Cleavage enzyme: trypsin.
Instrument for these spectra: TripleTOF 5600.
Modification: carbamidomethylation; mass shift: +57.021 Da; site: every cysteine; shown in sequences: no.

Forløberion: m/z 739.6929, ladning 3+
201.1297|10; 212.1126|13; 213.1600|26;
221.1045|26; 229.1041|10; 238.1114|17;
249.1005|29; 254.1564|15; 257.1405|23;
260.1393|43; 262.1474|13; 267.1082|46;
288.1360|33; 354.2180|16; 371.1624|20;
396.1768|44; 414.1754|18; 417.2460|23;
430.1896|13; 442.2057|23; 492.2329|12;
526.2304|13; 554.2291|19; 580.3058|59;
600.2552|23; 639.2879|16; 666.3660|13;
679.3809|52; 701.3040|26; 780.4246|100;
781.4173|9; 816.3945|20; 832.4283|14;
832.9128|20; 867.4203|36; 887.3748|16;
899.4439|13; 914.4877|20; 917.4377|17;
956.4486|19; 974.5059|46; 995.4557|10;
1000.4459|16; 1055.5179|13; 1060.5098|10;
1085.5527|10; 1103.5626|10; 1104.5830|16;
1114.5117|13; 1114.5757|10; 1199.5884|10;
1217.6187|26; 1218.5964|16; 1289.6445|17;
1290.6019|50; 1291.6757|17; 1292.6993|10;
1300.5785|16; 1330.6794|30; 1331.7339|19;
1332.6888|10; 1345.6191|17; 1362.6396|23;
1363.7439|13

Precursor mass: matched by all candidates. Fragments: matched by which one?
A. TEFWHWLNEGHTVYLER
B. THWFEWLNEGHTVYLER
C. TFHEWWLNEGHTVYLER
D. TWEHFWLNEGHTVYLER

TWEHFWLNEGHTVYLER, listed as D.

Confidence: 99%
What each peak is:
* 417.2460 = y3
* 580.3058 = y4
* 679.3809 = y5
* 780.4246 = y6
* 974.5059 = y8
* 1103.5626 = y9
* 1330.6794 = y11
* 832.4283 = y13++
* 288.1360 = b2
* 554.2291 = b4
* 701.3040 = b5
* 887.3748 = b6
* 1114.5117 = b8
* 1300.5785 = b10
* 1085.5527 = y9-H2O
* 1199.5884 = y10-H2O
* 956.4486 = y15-H2O++
* 260.1393 = a2
* 414.1754 = internal-EHF
* 600.2552 = internal-WEHF